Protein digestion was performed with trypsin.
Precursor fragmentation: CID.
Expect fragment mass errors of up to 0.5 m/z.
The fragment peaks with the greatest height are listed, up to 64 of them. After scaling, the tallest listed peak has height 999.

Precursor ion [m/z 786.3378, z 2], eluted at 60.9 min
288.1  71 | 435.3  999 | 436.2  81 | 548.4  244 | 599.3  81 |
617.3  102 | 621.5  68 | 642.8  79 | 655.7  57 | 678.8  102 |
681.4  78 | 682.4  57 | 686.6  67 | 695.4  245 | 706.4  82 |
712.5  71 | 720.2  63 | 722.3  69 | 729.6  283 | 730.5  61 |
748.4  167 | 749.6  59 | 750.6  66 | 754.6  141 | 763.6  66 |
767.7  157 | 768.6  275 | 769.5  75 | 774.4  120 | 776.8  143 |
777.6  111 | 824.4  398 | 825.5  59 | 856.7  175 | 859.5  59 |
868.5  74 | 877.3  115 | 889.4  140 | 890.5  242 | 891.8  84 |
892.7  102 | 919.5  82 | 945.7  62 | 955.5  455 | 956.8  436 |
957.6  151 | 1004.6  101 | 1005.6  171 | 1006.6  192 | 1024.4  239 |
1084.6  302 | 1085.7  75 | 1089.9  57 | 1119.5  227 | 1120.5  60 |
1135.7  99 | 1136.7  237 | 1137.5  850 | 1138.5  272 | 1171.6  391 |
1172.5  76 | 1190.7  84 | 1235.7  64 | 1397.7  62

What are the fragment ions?
  435.3 y3
  548.4 y4
  695.4 y5
  824.4 y6
  955.5 y7
  1084.6 y8
  1171.6 y9
  288.1 b3
  617.3 b6
  748.4 b7
  877.3 b8
  1024.4 b9
  1137.5 b10
  1397.7 b12
  599.3 b6-H2O
  859.5 b8-H2O
  1119.5 b10-H2O
  436.2 y3 13C
  749.6 b7 13C
  825.5 y6 13C
  1085.7 y8 13C
  1120.5 b10-H2O 13C
  1138.5 b10 13C
  1172.5 y9 13C

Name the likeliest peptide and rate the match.
DGDLSEMEM[Oxidation]IPYR
ID confidence: high
Alternatives: none close

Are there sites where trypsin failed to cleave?
Missed cleavages: none.

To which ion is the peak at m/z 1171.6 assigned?
The signal at m/z 1171.6 is annotated y9: the last 9 residues (SEMEMIPYR), charge 1+.

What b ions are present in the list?
b3, b6, b7, b8, b9, b10 and b12.